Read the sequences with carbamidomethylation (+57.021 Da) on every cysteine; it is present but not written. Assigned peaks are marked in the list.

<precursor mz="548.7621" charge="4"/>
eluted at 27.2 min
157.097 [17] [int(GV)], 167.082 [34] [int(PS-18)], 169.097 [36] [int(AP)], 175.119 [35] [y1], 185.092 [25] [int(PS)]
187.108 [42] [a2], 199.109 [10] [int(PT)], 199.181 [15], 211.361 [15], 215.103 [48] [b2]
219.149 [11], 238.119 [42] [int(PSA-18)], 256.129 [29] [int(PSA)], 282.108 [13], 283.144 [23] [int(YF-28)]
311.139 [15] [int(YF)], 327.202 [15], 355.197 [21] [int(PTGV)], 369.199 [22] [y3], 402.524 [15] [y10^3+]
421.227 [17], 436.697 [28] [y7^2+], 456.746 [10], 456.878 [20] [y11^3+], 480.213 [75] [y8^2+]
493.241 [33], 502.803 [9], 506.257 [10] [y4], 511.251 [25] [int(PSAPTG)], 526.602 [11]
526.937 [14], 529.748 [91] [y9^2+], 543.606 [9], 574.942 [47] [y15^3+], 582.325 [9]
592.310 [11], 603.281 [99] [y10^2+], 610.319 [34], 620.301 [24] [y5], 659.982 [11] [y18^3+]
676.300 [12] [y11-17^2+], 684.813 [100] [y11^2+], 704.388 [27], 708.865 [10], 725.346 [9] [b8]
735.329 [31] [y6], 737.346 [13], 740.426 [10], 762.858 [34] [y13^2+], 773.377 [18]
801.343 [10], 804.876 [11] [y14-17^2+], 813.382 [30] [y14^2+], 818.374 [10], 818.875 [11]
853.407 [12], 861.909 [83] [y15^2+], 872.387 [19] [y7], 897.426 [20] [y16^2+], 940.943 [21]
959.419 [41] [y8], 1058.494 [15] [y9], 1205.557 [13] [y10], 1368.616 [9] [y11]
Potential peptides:
1) VDPSAPTGVYFVSHDNHGHR	firm, 99%
Calculated monoisotopic mass: 2191.0195 Da; Precursor error: -0.1 ppm; Explained intensity: 78%; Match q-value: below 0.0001; Protein match: 2-Keto-3-deoxygluconate kinase (kdgK, Q0K1X2); Protein positions: 78-97; Precursor neutral mass: 2191.019 Da; Residues the ladder does not order: V1-D2, P3-S4, G18-H19

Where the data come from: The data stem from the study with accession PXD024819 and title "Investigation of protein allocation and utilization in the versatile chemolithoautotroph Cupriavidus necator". The sample was sourced from Cupriavidus necator H16. The digesting enzyme was trypsin. For these measurements the instrument was Q Exactive HF and fragmentation was done by HCD.